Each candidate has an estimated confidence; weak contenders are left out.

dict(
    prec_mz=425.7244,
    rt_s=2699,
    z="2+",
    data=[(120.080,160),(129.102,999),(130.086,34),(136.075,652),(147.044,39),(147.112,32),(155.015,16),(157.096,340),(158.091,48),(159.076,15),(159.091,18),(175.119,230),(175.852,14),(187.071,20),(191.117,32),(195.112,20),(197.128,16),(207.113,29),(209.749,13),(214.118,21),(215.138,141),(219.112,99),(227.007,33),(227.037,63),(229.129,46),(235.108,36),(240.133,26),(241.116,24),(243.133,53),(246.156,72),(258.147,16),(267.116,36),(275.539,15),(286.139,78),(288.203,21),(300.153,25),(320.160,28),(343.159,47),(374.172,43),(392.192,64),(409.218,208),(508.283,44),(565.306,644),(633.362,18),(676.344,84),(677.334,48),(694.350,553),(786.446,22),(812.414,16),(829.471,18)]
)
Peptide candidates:
  [Carbamyl]-IEGVYAR (90%)
Molecular formula: C37H59N11O12
Share of listed intensity explained: 79%
Cleavages seen: 6 of 6
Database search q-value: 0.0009
Species: Homo sapiens
Precursor neutral mass: 849.434 Da
Explained peaks: 175.119 [y1] | 246.156 [y2] | 409.218 [y3] | 508.283 [y4] | 565.306 [y5] | 694.350 [y6] | 157.096 [b1] | 286.139 [b2] | 343.159 [b3] | 158.091 [y1-NH3] | 229.129 [y2-NH3] | 392.192 [y3-NH3] | 676.344 [y6-H2O] | 129.102 [a1] | 258.147 [a2] | 159.076 [int(EG-CO)] | 187.071 [int(EG)] | 207.113 [int(YA-CO)] | 235.108 [int(YA)] | 320.160 [int(GVY)] | 136.075 [Imm-Y]

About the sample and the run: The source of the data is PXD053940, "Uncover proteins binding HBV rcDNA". Sample source (organism): Homo sapiens. Sample details: strain: HepG2-NTCP-K7; material: cell extract; time: 5 min; extract: streptavidin bead pull-down, urea elution. Proteolytic enzyme: trypsin. Instrument and fragmentation method: Orbitrap Exploris 480, HCD.